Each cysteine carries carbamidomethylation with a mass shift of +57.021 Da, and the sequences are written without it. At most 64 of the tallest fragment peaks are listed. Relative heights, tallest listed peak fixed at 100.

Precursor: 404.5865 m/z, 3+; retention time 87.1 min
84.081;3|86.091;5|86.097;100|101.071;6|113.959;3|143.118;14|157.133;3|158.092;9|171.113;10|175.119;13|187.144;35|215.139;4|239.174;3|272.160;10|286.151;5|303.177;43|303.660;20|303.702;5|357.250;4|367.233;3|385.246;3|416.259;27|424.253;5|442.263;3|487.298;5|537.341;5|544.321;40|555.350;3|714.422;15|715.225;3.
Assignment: TLGIIGLGAIGAR, 99%
Modifications: none | Formula: C54H98N16O15 | Matched intensity: 86% | Cleavages seen: 10 of 12 | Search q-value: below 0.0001 | From protein: D-3-phosphoglycerate dehydrogenase (IGS65_000500, A0AAX1K2S6) | Measured neutral mass: 1210.738 Da | Order taken from the database: T1-L2, G11-A12
Peak identities:
- Imm-L/I, 86.097
- internal-LG-CO, 143.118
- y_1-NH3+, 158.092
- internal-LG, 171.113
- y_1+, 175.119
- a_2+, 187.144
- b_2+, 215.139
- b_3+, 272.160
- y_3-NH3+, 286.151
- y_3+, 303.177
- a_4+, 357.250
- b_4-H2O+, 367.233
- b_4+, 385.246
- y_4+, 416.259
- y_5+, 487.298
- b_6-H2O+, 537.341
- y_6+, 544.321
- b_6+, 555.350
- y_8+, 714.422

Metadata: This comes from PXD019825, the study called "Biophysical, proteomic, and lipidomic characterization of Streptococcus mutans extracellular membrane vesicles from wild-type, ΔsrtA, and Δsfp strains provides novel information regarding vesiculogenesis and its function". The biological source of the sample is Streptococcus mutans serotype C. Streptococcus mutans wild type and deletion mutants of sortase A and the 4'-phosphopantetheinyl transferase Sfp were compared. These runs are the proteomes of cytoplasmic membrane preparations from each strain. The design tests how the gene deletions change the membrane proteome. Sample conditions: material: cytoplasmic membrane; medium: Terleckyj defined medium; genotype: wild type. Proteolysis: trypsin. Tandem mass spectra were obtained on Q Exactive HF.